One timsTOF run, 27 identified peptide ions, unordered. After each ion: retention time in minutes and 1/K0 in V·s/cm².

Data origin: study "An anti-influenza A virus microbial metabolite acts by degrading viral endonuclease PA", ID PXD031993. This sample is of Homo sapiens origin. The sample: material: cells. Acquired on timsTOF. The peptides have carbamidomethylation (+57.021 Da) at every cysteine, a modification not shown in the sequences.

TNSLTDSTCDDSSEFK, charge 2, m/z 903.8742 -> 1/K0 1.106, RT 23.8 min
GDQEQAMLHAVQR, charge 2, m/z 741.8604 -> 1/K0 1.061, RT 25.4 min
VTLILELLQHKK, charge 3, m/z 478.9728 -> 1/K0 0.772, RT 59.4 min
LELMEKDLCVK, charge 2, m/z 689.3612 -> 1/K0 1.004, RT 39.2 min
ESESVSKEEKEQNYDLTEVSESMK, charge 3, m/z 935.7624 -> 1/K0 1.036, RT 32.6 min
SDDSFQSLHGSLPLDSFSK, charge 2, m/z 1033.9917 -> 1/K0 1.185, RT 57.2 min
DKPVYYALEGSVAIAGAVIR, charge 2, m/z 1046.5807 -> 1/K0 1.228, RT 79.0 min
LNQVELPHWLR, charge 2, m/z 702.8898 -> 1/K0 1.024, RT 54.8 min
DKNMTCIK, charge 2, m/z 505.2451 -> 1/K0 0.857, RT 8.0 min
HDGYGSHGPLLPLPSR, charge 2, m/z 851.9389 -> 1/K0 1.117, RT 36.8 min
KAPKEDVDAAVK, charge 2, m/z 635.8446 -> 1/K0 0.964, RT 7.2 min
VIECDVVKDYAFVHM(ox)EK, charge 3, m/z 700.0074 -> 1/K0 0.968, RT 41.0 min
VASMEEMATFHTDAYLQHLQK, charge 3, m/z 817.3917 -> 1/K0 1.050, RT 53.0 min
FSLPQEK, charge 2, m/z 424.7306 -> 1/K0 0.805, RT 27.2 min
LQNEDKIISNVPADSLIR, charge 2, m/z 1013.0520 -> 1/K0 1.214, RT 49.7 min
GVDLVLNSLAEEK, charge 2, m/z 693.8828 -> 1/K0 1.000, RT 59.0 min
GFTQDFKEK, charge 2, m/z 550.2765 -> 1/K0 0.909, RT 15.6 min
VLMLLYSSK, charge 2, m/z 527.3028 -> 1/K0 0.875, RT 53.9 min
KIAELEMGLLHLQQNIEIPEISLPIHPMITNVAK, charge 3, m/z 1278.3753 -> 1/K0 1.309, RT 84.3 min
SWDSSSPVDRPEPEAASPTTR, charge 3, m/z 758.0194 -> 1/K0 0.880, RT 26.9 min
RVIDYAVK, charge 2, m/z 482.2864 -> 1/K0 0.859, RT 15.1 min
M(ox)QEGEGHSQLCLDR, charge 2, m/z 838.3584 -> 1/K0 1.064, RT 14.1 min
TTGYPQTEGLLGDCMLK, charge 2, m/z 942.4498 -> 1/K0 1.164, RT 57.4 min
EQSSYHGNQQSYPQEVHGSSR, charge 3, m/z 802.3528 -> 1/K0 0.921, RT 7.9 min
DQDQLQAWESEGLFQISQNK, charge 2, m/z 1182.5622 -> 1/K0 1.256, RT 75.9 min
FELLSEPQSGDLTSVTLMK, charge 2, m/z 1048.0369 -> 1/K0 1.224, RT 74.4 min
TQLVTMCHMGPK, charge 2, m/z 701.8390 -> 1/K0 1.022, RT 25.7 min